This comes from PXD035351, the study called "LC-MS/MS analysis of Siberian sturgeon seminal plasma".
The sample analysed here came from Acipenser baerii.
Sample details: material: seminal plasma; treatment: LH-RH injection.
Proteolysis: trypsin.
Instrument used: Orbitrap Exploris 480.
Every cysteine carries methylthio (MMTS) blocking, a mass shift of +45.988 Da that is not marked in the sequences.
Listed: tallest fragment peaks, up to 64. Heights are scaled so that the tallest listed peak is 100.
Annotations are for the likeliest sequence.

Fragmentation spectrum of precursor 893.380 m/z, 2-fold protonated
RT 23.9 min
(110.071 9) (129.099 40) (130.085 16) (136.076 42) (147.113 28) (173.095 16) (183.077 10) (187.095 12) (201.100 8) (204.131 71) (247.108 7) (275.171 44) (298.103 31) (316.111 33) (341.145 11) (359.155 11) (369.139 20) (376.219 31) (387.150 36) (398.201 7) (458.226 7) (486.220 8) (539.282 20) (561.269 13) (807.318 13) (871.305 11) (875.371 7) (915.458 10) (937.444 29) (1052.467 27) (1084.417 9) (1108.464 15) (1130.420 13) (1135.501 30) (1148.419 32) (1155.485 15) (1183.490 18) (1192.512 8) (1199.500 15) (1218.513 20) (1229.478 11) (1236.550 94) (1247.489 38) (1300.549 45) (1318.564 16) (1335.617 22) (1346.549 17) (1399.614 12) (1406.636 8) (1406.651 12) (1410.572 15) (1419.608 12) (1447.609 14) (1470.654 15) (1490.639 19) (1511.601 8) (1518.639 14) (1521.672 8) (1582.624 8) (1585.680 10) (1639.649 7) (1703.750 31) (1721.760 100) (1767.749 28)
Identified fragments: 147.113 [y1 +K], 204.131 [y2 +G], 275.171 [y3 +A], 376.219 [y4 +T], 539.282 [y5 +Y], 915.458 [y9], 458.226 [y9(2+)], 1052.467 [y10 +D(na)], 1199.500 [y11 +M(ox)], 1300.549 [y12 +T], 1399.614 [y13 +V], 1470.654 [y14 +A], 1585.680 [y15 +D], 316.111 [b3 +EAD], 387.150 [b4 +A], 486.220 [b5 +V], 871.305 [b8 +TM(ox)D(na)], 1148.419 [b11 +GGY], 1247.489 [b12 +V], 1511.601 [b14 +YT], 1582.624 [b15 +A], 1639.649 [b16 +G], 130.085 [y1-NH3], 1135.501 [y11-CH4SO], 1236.550 [y12-CH4SO], 1335.617 [y13-CH4SO], 1406.651 [y14-CH4SO], 1521.672 [y15-CH4SO], 183.077 [b2-H2O], 298.103 [b3-H2O], 369.139 [b4-H2O], 807.318 [b8-CH4SO], 1084.417 [b11-CH4SO], 1130.420 [b11-H2O], 1183.490 [b12-CH4SO], 1229.478 [b12-H2O], 1346.549 [b13-CH4SO], 1518.639 [b15-CH4SO], 173.095 [a2], 359.155 [a4], 136.076 [imm(Y)]
Peptide: EADAVTM(ox)DGGYVYTAGK with a sodium ion in place of a proton (+21.982 Da); the site is not settled
Probability: 0.90